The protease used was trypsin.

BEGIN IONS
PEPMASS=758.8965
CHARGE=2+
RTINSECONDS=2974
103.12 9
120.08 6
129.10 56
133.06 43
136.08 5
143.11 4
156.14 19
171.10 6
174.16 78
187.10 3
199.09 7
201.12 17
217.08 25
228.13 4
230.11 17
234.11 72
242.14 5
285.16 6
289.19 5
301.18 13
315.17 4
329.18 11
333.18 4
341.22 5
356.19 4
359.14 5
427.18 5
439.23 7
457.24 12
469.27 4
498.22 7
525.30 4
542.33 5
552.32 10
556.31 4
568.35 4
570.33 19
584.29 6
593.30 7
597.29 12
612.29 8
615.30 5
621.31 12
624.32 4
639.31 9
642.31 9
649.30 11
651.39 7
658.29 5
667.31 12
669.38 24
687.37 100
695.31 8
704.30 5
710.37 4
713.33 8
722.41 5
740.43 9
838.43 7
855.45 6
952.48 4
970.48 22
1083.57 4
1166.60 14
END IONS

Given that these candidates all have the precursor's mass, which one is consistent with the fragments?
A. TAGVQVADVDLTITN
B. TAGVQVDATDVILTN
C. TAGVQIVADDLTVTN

It is C, TAGVQIVADDLTVTN. Matching the b and y ions to the spectrum gives 6 for A, 6 for B and 11 for C.

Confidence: 99%
Annotated peaks: {"y2": 234.11, "y1": 133.06, "y2-NH3": 217.08, "b10": 970.48, "b6": 570.33, "b3": 230.11, "b12-H2O": 1166.60, "b5": 457.24, "b4": 329.18, "b6-H2O": 552.32, "b8": 740.43, "b5-H2O": 439.23, "b9-NH3": 838.43, "b9": 855.45, "internal GVQ": 285.16, "a6": 542.33, "b8-H2O": 722.41, "internal VQI": 341.22, "b11": 1083.57, "internal AGVQ": 356.19, "internal AGV": 228.13, "y3-H2O": 315.17, "y3": 333.18}